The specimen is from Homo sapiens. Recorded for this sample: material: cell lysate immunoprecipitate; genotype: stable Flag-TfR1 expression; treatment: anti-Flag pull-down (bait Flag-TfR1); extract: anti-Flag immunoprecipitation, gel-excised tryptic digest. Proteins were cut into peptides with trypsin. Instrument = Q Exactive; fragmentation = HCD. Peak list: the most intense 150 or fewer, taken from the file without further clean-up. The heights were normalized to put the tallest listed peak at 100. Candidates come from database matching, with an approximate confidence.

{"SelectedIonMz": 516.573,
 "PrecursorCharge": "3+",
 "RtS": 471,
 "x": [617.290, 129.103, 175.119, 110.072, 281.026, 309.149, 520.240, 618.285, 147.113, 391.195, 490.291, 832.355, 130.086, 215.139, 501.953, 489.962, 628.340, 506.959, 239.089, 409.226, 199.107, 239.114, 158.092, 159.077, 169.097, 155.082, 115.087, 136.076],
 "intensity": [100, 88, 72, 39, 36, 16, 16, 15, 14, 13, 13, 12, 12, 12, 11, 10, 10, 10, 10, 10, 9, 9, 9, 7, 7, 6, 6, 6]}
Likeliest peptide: KNKPNM[Oxidation]SDPEESR [likely, 75%]
Annotated peaks: 158.09: y1-NH3, 175.12: y1, 309.15: y5++, 391.20: y3, 520.24: y4, 617.29: y5